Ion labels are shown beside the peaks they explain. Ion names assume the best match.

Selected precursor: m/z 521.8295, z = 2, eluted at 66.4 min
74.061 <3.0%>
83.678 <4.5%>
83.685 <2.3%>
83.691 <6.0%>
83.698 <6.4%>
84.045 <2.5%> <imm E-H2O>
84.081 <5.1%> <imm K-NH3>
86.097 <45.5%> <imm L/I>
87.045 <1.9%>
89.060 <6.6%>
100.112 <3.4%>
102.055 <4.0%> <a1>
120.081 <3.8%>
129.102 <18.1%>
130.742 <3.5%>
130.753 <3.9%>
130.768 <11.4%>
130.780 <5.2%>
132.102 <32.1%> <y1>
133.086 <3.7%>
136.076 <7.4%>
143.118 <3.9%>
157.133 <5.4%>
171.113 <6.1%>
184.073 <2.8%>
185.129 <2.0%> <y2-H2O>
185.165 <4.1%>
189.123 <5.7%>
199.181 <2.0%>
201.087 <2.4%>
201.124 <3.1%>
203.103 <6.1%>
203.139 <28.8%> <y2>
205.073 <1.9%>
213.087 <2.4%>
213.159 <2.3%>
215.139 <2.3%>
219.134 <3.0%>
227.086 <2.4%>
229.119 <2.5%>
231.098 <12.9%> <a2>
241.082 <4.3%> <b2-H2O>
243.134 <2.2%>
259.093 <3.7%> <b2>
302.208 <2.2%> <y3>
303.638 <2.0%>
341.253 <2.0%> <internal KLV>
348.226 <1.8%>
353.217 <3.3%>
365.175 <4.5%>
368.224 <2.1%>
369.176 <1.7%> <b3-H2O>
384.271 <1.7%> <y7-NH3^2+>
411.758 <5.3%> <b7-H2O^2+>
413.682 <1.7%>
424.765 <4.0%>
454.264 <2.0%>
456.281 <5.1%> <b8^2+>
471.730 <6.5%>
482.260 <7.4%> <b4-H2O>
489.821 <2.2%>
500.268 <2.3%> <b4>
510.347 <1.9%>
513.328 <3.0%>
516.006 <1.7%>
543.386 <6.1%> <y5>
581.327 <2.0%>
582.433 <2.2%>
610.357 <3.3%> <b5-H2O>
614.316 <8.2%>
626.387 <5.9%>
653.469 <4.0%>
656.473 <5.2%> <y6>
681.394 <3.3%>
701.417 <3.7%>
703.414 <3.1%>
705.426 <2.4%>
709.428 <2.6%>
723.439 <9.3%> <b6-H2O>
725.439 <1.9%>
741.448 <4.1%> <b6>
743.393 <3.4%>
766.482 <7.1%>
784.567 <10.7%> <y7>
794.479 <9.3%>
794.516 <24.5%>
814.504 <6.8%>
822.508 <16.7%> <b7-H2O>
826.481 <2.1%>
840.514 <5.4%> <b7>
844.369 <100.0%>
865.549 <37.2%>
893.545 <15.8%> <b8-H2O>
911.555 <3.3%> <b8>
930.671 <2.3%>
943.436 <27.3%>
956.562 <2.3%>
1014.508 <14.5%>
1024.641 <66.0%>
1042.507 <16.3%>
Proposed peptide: EEKLKLVAL (0.99)
Modified residues: none | Elemental formula: C48H87N11O14 | Precursor mass error: +1.0 ppm | Protein match: Golgi resident protein GCP60 (ACBD3, Q9H3P7) | Position in protein: 107-115

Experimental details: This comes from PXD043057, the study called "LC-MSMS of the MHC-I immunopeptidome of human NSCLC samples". Sample species: Homo sapiens. The analysis was done without digesting the sample with a protease. Data were collected on orbitrap.